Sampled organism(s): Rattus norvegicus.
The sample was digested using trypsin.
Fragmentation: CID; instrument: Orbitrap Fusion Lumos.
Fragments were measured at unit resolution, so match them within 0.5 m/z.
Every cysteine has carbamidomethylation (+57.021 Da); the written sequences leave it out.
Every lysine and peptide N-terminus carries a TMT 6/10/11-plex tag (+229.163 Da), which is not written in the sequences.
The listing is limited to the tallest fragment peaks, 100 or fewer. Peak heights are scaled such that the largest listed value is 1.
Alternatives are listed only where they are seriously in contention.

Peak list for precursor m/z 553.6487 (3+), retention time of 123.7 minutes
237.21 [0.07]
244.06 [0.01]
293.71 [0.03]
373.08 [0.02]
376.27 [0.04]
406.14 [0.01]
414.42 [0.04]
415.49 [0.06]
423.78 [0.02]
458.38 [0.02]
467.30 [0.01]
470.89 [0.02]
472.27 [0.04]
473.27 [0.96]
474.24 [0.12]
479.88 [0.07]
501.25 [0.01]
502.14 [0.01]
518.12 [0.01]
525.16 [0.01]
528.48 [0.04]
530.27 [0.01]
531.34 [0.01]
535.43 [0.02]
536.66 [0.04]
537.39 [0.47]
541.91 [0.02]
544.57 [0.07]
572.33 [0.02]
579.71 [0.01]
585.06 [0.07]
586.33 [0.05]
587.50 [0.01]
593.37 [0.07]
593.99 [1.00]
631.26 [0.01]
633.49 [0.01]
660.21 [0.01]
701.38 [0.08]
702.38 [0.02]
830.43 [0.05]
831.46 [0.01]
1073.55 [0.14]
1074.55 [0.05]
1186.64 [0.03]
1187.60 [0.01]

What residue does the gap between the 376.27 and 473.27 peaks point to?
The peaks are 97.00 apart, matching proline (P) with residue mass 97.05.

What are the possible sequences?
1. LASAEEQDLPK [99%]

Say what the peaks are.
593.99  b_9 2+
473.27  y_2
537.39  b_8 2+
1073.55  b_8
474.24  y_2 isotope
544.57  y_7 2+
237.21  y_2 2+
830.43  b_6
1074.55  b_8 isotope
586.33  y_3
376.27  y_1
528.48  b_8-H2O 2+
414.42  b_2
293.71  y_3 2+
1186.64  b_9
535.43  y_7-H2O 2+
572.33  b_4
831.46  b_6 isotope
1187.60  b_9 isotope
587.50  y_3 isotope

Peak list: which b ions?
b2, b4, b6, b8 and b9.

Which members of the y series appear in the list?
y1, y2, y3 and y7.

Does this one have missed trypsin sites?
None present.